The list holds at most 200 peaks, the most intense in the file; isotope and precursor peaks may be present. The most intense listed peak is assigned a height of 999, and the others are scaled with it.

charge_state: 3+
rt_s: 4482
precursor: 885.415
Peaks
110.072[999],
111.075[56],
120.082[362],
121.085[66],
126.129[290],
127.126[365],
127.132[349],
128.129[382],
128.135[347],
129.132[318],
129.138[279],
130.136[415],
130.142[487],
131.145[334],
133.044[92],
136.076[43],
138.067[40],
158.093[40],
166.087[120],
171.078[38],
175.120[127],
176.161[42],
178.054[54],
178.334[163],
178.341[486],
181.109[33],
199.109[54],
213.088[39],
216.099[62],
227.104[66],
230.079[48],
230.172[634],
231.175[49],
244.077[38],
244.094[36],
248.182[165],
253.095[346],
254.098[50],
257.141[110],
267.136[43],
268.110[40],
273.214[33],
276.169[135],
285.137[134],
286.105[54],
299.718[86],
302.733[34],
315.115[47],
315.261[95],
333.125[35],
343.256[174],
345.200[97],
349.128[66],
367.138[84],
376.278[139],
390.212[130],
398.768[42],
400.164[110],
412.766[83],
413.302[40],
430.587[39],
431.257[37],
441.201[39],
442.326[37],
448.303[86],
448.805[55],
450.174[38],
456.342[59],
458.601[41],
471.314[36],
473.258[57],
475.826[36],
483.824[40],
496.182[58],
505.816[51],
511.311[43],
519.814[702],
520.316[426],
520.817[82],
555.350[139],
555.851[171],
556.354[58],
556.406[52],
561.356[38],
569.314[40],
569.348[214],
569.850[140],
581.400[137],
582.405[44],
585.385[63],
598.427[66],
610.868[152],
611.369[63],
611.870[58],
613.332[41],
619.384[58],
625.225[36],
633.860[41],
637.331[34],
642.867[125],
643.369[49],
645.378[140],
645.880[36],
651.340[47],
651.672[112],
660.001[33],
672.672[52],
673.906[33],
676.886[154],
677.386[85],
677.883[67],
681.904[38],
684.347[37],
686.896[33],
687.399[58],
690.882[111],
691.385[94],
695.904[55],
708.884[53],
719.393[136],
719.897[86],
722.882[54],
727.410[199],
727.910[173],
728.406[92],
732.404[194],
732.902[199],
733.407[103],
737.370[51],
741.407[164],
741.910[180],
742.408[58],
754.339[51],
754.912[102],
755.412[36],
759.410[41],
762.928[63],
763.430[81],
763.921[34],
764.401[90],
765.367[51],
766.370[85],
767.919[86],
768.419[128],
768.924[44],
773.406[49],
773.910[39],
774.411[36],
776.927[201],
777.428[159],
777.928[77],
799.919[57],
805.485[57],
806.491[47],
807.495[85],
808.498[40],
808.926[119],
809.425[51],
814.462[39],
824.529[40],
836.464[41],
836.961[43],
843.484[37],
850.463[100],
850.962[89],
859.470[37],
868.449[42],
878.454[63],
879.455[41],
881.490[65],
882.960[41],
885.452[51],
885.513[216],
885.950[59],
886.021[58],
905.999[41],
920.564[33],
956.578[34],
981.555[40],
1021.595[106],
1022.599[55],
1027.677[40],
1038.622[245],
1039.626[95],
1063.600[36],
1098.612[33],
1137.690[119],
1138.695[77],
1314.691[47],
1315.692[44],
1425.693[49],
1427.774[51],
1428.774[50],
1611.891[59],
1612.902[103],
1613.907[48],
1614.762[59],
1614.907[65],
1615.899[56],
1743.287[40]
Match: (tmt)-LVRPEVDVM(ox)C(cam)TAFHDNEETF
Confidence: very strong, 99%
Modified residues: a TMT 6/10/11-plex tag on the N-terminus, oxidation on M9 and carbamidomethylation on C10
Chemical formula: C112[13C]4H177N28[15N]O38S2
Matched intensity: 49%
Cleavages seen: 12 of 19
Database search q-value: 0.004
Protein: Albumin (ALB, P02768)
Protein positions: 139-158
Protein's organism: Homo sapiens
Peptide ends: one end was not made by the enzyme
Stretches of unproven order: P4-E5, V6-D7, F13-E18
Matched peaks: [(166.087, "y1"), (267.136, "y2"), (343.256, "b1"), (442.326, "b2"), (598.427, "b3"), (299.718, "b3^2"), (824.529, "b5"), (412.766, "b5^2"), (1038.622, "b7"), (519.814, "b7^2"), (1137.690, "b8"), (569.348, "b8^2"), (642.867, "b9^2"), (722.882, "b10^2"), (773.406, "b11^2"), (808.926, "b12^2"), (581.400, "b3-17"), (807.495, "b5-17"), (1021.595, "b7-17"), (633.860, "b9-18^2"), (764.401, "b11-18^2"), (799.919, "b12-18^2"), (315.261, "a1"), (315.115, "int. C(cam)TA-18"), (333.125, "int. C(cam)TA"), (367.138, "int. HDN"), (400.164, "int. FHD"), (441.201, "int. PEVD"), (496.182, "int. HDNE"), (110.072, "imm H"), (120.082, "imm F"), (133.044, "imm C(cam)"), (230.172, "intact tag"), (126.129, "reporter ion"), (127.126, "reporter ion"), (127.132, "reporter ion"), (128.129, "reporter ion"), (128.135, "reporter ion"), (129.132, "reporter ion"), (129.138, "reporter ion"), (130.136, "reporter ion"), (130.142, "reporter ion"), (131.145, "reporter ion"), (111.075, "imm H M+1"), (121.085, "imm F M+1"), (231.175, "intact tag M+1"), (520.316, "b7^2 M+1"), (520.817, "b7^2 M+2"), (569.850, "b8^2 M+1"), (582.405, "b3-17 M+1"), (643.369, "b9^2 M+1"), (773.910, "b11^2 M+1"), (774.411, "b11^2 M+2"), (808.498, "b5-17 M+1"), (809.425, "b12^2 M+1"), (1022.599, "b7-17 M+1"), (1039.626, "b7 M+1"), (1138.695, "b8 M+1")]

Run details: Species listed for the study: Homo sapiens and Rattus norvegicus. Peptides were produced with trypsin as the protease. Fragmentation: HCD; instrument: Orbitrap Fusion Lumos.